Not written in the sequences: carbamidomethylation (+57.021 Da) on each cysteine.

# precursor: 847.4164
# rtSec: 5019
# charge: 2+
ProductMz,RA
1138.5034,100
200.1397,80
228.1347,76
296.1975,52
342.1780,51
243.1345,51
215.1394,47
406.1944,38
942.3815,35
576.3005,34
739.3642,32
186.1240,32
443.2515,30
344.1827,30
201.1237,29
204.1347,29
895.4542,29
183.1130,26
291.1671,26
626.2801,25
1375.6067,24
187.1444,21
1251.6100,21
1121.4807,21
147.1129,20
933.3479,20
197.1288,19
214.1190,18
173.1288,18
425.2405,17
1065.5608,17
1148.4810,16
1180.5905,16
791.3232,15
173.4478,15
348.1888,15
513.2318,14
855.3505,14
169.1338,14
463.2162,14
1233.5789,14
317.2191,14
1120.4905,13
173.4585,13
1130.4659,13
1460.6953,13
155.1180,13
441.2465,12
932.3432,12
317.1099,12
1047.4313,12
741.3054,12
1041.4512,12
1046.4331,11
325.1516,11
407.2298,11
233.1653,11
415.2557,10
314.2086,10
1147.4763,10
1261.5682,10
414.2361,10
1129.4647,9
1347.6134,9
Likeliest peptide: VTIELPVSNDYDNSK
Match confidence: very strong
Formula: C73H116N18O28
Share of listed intensity explained: 38%
Bonds covered: 13 of 14
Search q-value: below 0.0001
Protein: DUF2207 domain-containing protein (HMPREF0397_0905, D5RCH0)
Location: 156-170
Precursor neutral mass: 1692.818 Da
Peaks accounted for:
y1: 147.1129
a2: 173.1288
b2-H2O: 183.1130
b2: 201.1237
b3-H2O: 296.1975
b3: 314.2086
internal SND: 317.1099
internal TIE: 344.1827
y3: 348.1888
a4: 415.2557
b4-H2O: 425.2405
b4: 443.2515
y4: 463.2162
internal PVSND: 513.2318
y5: 626.2801
y6: 741.3054
y7: 855.3505
y8: 942.3815
y9: 1041.4512
y10-H2O: 1120.4905
y10-NH3: 1121.4807
y10: 1138.5034
y11-H2O: 1233.5789
b13: 1460.6953

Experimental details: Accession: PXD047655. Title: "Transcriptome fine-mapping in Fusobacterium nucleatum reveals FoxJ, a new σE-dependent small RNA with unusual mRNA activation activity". The sample material stems from Fusobacterium nucleatum subsp. nucleatum ATCC 23726. Sample details: strain: ATCC 23726; material: cells; genome: NZ_CP028109.1. The enzyme used for digestion was trypsin. Measured on Orbitrap Fusion (HCD).